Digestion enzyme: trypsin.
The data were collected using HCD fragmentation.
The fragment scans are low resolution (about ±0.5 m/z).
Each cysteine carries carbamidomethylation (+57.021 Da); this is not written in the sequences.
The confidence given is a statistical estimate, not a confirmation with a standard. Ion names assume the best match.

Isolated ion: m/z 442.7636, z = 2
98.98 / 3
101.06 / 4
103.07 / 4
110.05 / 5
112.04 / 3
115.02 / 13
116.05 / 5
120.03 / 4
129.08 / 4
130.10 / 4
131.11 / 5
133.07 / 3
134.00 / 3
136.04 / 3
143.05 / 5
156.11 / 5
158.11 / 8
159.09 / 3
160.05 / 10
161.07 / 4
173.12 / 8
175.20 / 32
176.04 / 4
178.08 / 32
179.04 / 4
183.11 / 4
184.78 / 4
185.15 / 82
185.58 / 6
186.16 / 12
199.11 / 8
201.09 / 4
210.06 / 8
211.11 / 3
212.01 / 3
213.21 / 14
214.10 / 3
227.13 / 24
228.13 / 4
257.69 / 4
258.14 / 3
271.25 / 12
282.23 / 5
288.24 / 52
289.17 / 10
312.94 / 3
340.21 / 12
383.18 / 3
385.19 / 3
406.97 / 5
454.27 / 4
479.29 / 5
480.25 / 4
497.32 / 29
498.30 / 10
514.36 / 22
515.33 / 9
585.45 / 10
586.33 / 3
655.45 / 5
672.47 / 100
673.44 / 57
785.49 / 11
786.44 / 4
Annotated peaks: 175.20 y1 +R | 288.24 y2 +L | 514.36 y4 +PE | 257.69 y4++ | 585.45 y5 +A | 672.47 y6 +S | 785.49 y7 +I | 213.21 b2 +VI | 158.11 y1-NH3 | 271.25 y2-NH3 | 497.32 y4-NH3 | 655.45 y6-NH3 | 282.23 b3-H2O | 185.15 a2 | 498.30 y4-NH3 iso1 | 515.33 y4 iso1 | 586.33 y5 iso1 | 673.44 y6 iso1 | 786.44 y7 iso1
Call: VISAPELR (confidence 99%)
Calculated mass: 883.5127 Da
Mass error: -0.1 ppm
Backbone bonds with an ion: 6 of 7
Residues whose order the peaks leave open: P5-E6